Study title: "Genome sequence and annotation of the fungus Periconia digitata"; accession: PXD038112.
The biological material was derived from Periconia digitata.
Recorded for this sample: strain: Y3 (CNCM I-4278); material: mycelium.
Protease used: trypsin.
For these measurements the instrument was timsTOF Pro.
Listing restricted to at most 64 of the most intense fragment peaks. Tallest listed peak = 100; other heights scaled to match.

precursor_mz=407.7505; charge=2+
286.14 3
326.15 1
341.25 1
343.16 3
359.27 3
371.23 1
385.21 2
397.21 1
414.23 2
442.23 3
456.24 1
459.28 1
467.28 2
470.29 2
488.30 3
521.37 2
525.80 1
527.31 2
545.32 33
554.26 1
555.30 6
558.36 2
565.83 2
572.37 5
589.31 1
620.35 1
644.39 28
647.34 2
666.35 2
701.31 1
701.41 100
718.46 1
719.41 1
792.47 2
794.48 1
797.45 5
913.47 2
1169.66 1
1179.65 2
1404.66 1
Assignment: LGVGEVIK
Match probability: 99%
Molecular formula: C37H67N9O11
Error: -11.7 ppm
Matched intensity: 74%
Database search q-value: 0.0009
Protein: peptidylprolyl isomerase (PDIGIT_LOCUS8617, A0A9W4UJS7)
Residues: 442-449
Taxon: Periconia digitata
Measured neutral mass: 813.486 Da
Interpreted peaks:
359.27: y(3)
545.32: y(5)
644.39: y(6)
701.41: y(7)
456.24: b(5)
527.31: y(5)-H2O
286.14: internal VGE
343.16: internal GVGE
385.21: internal VGEV